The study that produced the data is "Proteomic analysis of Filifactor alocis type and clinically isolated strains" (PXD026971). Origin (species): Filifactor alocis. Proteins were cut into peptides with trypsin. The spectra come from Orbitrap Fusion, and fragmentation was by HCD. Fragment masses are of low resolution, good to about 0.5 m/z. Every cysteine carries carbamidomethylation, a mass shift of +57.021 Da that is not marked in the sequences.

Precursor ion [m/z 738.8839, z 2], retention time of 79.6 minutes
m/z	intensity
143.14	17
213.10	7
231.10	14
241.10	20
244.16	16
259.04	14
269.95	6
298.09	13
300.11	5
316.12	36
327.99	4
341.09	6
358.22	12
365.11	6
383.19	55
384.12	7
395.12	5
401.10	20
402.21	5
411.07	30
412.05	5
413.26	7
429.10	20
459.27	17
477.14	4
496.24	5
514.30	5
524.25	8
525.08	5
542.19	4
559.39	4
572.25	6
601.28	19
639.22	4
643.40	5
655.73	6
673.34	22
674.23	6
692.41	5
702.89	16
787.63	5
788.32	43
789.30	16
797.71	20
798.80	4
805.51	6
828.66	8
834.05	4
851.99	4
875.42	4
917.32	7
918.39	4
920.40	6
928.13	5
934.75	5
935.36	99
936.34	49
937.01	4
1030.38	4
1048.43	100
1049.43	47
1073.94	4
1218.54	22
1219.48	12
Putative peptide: EEGIIFDTLTNPK
Match confidence: very high, 99%
Alternative assignments: nothing close
Modifications: none; Calculated mass: 1475.7508 Da; Precursor error: +1.7 ppm; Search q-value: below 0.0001; Measured neutral mass: 1475.753 Da
Interpreted peaks:
143.14	17	unassigned
213.10	7	unassigned
231.10	14	a2+
241.10	20	b2-H2O+
244.16	16	y2+
259.04	14	b2+
269.95	6	unassigned
298.09	13	b3-H2O+
300.11	5	unassigned
316.12	36	b3+
327.99	4	unassigned
341.09	6	y3-NH3+
358.22	12	y3+
365.11	6	unassigned
383.19	55	unassigned
384.12	7	unassigned
395.12	5	unassigned
401.10	20	a4+
402.21	5	unassigned
411.07	30	b4-H2O+
412.05	5	b4-H2O+ iso1
413.26	7	unassigned
429.10	20	b4+
459.27	17	y4+
477.14	4	unassigned
496.24	5	unassigned
514.30	5	a5+
524.25	8	b5-H2O+
525.08	5	unassigned
542.19	4	b5+
559.39	4	unassigned
572.25	6	y5+
601.28	19	unassigned
639.22	4	unassigned
643.40	5	unassigned
655.73	6	unassigned
673.34	22	y6+
674.23	6	y6+ iso1
692.41	5	unassigned
702.89	16	unassigned
787.63	5	unassigned
788.32	43	y7+
789.30	16	y7+ iso1
797.71	20	unassigned
798.80	4	unassigned
805.51	6	unassigned
828.66	8	unassigned
834.05	4	unassigned
851.99	4	unassigned
875.42	4	unassigned
917.32	7	y8-H2O+
918.39	4	unassigned
920.40	6	unassigned
928.13	5	unassigned
934.75	5	unassigned
935.36	99	y8+
936.34	49	y8+ iso1
937.01	4	unassigned
1030.38	4	y9-H2O+
1048.43	100	y9+
1049.43	47	y9+ iso1
1073.94	4	unassigned
1218.54	22	y11+
1219.48	12	y11+ iso1